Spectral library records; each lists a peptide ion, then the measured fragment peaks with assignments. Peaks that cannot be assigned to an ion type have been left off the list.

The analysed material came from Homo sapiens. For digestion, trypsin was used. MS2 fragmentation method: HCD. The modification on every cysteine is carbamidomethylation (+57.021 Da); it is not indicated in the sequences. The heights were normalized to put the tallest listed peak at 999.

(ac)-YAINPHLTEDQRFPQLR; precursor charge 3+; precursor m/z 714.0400
110.072  105 imm H
120.081  57 imm F
136.076  113 imm Y
175.119  172 y1
178.087  253 a1
185.128  55 internal AI
206.081  307 b1
277.118  621 b2
390.202  70 b3
472.776  648 y7^2
645.330  173 y10^2
701.874  226 y11^2
708.362  73 p-17^3
761.886  68 y12-17^2
770.407  211 y12^2
818.930  999 y13^2
867.437  75 y14-17^2
875.957  742 y14^2
932.503  212 y15^2
968.011  78 y16^2
968.508  107 y16^2+i
1272.646  72 y10-17
Match confidence: 99%

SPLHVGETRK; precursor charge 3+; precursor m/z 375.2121
102.055  167 imm E
110.071  567 imm H
129.102  280 y1-18
130.087  235 y1-17
147.113  483 y1
157.097  485 a2
183.149  258 internal PL-28
185.091  158 b2
209.140  162 internal HV-28
211.144  106 internal PL
223.156  107 internal LH-28
237.135  152 internal HV
251.151  364 internal LH
346.202  265 y9^3
348.202  278 internal PLH
404.260  213 y3
413.730  521 y7^2
435.236  138 b4
470.272  393 y8^2
518.798  498 y9^2
533.302  154 y4
590.324  999 y5
689.393  609 y6
826.451  164 y7
Match confidence: 99%

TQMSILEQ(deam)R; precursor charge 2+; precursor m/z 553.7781
158.092  17 y1-17
175.118  86 y1
212.102  33 b2-18
213.086  25 b2-17
230.113  489 b2
304.161  112 y2
430.175  31 b4-18
433.202  40 y3
494.248  37 y8-18^2
546.288  197 y4
659.370  117 y5
746.402  497 y6
859.436  29 y7-18
877.442  999 y7
988.473  73 y8-17
Match confidence: 99%